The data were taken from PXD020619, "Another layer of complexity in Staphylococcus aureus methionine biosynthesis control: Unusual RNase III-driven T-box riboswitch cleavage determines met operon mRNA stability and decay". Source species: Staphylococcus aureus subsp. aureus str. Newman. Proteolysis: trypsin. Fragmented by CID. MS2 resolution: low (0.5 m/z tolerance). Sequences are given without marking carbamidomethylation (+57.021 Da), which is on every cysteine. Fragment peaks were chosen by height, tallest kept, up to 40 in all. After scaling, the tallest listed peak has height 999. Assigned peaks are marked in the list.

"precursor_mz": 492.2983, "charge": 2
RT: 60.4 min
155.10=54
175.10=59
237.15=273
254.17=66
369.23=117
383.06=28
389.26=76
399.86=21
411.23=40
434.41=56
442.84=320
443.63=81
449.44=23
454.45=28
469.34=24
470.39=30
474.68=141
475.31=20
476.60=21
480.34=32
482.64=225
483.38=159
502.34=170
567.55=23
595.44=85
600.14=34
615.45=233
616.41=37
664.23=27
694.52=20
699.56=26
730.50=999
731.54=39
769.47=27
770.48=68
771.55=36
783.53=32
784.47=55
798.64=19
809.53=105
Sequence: no confident match